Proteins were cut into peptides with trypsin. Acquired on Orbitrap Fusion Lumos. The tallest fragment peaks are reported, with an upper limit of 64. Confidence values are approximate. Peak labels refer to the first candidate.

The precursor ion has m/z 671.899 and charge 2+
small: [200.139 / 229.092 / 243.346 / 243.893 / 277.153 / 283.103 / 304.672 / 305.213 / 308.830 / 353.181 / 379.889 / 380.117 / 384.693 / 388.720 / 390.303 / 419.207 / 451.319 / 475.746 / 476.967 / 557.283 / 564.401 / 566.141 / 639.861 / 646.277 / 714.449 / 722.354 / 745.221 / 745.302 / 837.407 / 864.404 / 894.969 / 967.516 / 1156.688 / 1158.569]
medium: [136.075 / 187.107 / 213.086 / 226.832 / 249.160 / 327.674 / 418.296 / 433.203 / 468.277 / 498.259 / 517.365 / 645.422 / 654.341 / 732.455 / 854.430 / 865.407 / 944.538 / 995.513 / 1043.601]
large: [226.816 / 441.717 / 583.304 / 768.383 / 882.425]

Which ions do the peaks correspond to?
187.11 y2; 305.21 tag ion; 390.30 a1; 418.30 b1; 517.37 b2; 645.42 b3; 714.45 b4-H2O; 732.46 b4; 944.54 b6; 1043.60 b7; 1156.69 b8

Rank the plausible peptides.
[+304.2071]-IVQSPDVIPA
How sure: very strong

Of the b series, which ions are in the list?
b1, b2, b3, b4, b6, b7 and b8.

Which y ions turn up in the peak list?
y2.

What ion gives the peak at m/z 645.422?
The peak at m/z 645.422 comes from b3, that is, the first 3 residues (IVQ), charge 1+.